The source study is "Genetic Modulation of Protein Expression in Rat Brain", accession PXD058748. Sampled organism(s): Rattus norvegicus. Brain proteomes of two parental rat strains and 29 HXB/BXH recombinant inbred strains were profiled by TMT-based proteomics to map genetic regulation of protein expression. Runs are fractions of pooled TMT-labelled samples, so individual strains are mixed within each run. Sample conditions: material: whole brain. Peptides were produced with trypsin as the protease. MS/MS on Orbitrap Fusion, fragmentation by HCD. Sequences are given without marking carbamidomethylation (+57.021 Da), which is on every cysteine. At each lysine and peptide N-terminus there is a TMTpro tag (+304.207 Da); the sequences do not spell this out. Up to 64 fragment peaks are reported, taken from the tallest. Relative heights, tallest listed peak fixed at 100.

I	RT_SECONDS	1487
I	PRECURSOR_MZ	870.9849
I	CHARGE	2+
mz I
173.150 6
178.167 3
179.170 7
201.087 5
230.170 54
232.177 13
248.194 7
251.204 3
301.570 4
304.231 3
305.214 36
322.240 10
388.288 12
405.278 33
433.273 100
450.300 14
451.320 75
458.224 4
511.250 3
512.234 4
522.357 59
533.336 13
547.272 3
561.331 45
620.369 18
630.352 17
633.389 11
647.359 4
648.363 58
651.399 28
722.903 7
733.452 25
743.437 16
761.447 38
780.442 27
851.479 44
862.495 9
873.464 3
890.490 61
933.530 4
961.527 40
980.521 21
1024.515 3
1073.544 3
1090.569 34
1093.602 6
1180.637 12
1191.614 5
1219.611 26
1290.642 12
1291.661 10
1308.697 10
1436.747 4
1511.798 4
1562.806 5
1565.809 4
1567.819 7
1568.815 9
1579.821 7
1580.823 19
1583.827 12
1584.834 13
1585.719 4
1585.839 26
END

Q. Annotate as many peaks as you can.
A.
- 201.087: internal-EA
- 305.214: intact tag
- 405.278: a1
- 433.273: b1
- 451.320: y1
- 458.224: internal-QSLE
- 522.357: y2
- 533.336: a2
- 561.331: b2
- 620.369: a3
- 630.352: b3-H2O
- 633.389: y3-H2O
- 648.363: b3
- 651.399: y3
- 733.452: a4
- 743.437: b4-H2O
- 761.447: b4
- 780.442: y4
- 851.479: y5
- 862.495: a5
- 873.464: b5-NH3
- 890.490: b5
- 933.530: a6
- 961.527: b6
- 980.521: y6
- 1073.544: b7-NH3
- 1090.569: b7
- 1093.602: y7
- 1180.637: y8
- 1191.614: a8
- 1219.611: b8
- 1290.642: b9
- 1291.661: y9-NH3
- 1308.697: y9

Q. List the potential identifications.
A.
1) QQSLEAEEAK (99%)

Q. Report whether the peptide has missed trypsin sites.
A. Zero missed sites.

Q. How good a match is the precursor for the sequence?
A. m/z calculated: 870.9848. Resulting error: +0.1 ppm.